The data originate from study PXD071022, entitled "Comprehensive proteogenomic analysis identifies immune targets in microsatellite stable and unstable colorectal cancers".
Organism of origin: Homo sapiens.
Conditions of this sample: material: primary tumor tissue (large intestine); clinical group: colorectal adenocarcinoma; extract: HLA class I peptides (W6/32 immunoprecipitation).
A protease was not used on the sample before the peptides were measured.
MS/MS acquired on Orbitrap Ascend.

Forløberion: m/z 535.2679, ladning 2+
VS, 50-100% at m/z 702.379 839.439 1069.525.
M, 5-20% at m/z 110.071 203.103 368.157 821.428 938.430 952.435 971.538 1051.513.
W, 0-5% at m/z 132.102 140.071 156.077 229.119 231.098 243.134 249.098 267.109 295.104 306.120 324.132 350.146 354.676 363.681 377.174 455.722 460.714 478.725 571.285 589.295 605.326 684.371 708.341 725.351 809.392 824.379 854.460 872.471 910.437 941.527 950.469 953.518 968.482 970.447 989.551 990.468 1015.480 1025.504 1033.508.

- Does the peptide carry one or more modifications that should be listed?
  No modification to report.

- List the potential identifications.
  TEHPRSTEL
Estimated confidence: confident

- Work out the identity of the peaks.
  132.102: y1+ | 605.326: y5+ | 702.379: y6+ | 839.439: y7+ | 968.482: y8+ | 231.098: b2+ | 368.157: b3+ | 708.341: b6+ | 354.676: b6++ | 809.392: b7+ | 938.430: b8+ | 243.134: y2-H2O+ | 684.371: y6-H2O+ | 821.428: y7-H2O+ | 950.469: y8-H2O+ | 350.146: b3-H2O+ | 460.714: b8-H2O++ | 203.103: a2+ | 910.437: a8+ | 1069.525: p+ | 249.098: internal-EH-H2O | 267.109: internal-EH | 571.285: internal-PRSTE | 110.071: imm H

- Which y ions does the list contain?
  y1, y5, y6, y7 and y8.